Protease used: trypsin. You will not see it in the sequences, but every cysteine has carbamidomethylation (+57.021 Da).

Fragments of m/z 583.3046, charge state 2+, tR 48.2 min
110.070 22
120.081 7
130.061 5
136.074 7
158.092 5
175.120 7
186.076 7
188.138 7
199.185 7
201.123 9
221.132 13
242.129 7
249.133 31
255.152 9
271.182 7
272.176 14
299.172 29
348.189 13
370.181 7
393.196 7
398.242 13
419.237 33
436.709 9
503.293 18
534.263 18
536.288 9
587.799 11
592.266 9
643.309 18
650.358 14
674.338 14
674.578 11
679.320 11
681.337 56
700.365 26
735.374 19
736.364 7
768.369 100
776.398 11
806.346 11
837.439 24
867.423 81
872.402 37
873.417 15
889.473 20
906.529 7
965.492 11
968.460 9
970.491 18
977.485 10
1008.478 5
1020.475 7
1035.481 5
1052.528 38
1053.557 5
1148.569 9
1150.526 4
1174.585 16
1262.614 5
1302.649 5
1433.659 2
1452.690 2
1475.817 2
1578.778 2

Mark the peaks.
768.37  y6
867.42  y7
681.34  y5
1052.53  y9
419.24  y3
299.17  b3
534.26  y4
272.18  y2
398.24  b4
977.49  y8-H2O
271.18  a3
175.12  y1
120.08  imm F
158.09  y1-NH3
1035.48  y9-NH3

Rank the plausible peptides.
LGQVSFDFPR (99%)